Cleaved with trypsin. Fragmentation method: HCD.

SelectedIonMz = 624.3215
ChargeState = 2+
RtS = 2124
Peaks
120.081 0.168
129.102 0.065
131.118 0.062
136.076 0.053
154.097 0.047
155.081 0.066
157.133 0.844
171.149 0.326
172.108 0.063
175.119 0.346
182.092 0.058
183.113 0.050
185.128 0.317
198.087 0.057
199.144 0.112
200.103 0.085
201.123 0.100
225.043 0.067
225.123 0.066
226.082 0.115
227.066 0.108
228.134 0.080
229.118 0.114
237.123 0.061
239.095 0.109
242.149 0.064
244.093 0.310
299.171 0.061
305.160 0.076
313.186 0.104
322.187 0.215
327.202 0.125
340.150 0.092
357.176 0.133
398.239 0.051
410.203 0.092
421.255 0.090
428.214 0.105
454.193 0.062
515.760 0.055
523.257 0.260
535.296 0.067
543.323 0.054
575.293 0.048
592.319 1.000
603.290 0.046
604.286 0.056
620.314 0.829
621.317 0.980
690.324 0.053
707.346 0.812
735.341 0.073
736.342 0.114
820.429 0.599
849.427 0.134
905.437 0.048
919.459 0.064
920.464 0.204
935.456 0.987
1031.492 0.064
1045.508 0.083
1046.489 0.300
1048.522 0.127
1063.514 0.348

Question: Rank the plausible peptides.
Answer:
- ALQDLDGNVFR - 99%

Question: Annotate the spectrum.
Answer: 120.081 is immonium F, 157.133 is a2, 175.119 is y1, 185.128 is b2, 201.123 is int DL-CO, 229.118 is int DL, 242.149 is int LQ, 244.093 is int QD, 305.160 is y2-NH3, 313.186 is b3, 322.187 is y2, 357.176 is int LQD, 410.203 is b4-H2O, 421.255 is y3, 428.214 is b4, 523.257 is y9-H2O++, 535.296 is y4, 575.293 is y5-NH3, 592.319 is y5, 690.324 is y6-NH3, 707.346 is y6, 820.429 is y7, 935.456 is y8, 1045.508 is y9-H2O, 1046.489 is y9-NH3, 1063.514 is y9

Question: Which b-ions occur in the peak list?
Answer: b2, b3 and b4.

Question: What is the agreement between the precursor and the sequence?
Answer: We calculate m/z 624.3226, so the error is -1.7 ppm.

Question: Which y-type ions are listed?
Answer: y1, y2, y3, y4, y5, y6, y7, y8 and y9.